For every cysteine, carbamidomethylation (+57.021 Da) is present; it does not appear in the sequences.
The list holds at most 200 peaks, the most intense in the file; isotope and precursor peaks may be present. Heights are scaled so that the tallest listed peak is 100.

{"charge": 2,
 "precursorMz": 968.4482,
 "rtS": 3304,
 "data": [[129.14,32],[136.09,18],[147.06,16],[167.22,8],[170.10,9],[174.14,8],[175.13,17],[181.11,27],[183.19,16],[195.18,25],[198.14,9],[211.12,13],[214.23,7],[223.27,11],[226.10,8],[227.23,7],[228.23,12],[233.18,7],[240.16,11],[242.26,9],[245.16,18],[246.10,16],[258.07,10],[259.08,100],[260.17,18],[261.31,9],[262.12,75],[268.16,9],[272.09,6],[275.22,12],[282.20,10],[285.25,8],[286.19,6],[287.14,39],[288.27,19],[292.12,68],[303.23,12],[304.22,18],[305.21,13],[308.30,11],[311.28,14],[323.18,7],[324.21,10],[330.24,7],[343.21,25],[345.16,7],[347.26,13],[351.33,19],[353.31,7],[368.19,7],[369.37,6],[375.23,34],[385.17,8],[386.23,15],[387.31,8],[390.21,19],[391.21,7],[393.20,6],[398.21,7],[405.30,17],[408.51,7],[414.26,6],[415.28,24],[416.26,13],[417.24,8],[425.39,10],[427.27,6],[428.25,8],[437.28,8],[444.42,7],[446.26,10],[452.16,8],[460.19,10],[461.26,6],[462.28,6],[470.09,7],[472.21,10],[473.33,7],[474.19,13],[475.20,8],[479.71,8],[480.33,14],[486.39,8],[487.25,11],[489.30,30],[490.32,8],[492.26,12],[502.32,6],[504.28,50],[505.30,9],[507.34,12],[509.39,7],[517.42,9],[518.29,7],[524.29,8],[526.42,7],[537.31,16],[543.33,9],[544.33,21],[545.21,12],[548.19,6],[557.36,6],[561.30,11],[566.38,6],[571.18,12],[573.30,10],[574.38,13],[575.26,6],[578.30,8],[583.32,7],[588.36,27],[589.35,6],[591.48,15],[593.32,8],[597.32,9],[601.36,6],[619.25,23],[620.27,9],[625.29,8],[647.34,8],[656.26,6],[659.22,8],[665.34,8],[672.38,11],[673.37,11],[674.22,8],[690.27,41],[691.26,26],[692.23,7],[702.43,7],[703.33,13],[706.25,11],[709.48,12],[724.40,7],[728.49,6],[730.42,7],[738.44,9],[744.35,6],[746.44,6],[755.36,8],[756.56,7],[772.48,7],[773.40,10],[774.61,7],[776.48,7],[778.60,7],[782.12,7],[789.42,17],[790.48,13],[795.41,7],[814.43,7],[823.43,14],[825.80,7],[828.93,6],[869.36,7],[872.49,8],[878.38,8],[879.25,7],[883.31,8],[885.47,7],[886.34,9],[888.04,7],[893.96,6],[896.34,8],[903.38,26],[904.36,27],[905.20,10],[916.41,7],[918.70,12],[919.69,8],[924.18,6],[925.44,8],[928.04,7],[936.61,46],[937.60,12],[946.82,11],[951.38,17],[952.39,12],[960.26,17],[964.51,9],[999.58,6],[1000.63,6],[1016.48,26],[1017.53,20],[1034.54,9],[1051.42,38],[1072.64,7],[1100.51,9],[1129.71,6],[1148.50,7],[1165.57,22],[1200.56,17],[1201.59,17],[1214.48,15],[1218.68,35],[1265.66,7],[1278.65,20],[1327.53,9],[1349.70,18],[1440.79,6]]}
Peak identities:
mz,ion
175.13,y1 +R
246.10,y2 +A
303.23,y3 +G
390.21,y4 +S
504.28,y5 +N
619.25,y6 +D
690.27,y7 +A
789.42,y8 +V
1016.48,y10 +LN
174.14,b1 +(ac)-M
287.14,b2 +I
415.28,b3 +Q
544.33,b4 +E
672.38,b5 +Q
773.40,b6 +T
487.25,y5-NH3
885.47,y9-H2O
398.21,b3-NH3
755.36,b6-H2O
259.08,a2
903.38,y9 or b7-NH3
505.30,y5 iso1
620.27,y6 iso1
1017.53,y10 iso1
Assignment: (ac)-MIQEQTM(ox)LNVADNSGAR
Confidence: 0.99
Modified residues: acetylation on the N-terminus and oxidation on M7
Elemental formula: C77H130N24O30S2
Intensity explained: 20%
Cleavages seen: 15 of 16
Order taken from the database: L8-N9

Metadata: Experimental condition: organism: Salmonella enterica serovar Typhimurium; material: cells; medium: M9CA medium with glucose. Digested with trypsin. Instrument | Orbitrap Fusion Lumos. Fragments were measured at unit resolution, so match them within 0.5 m/z.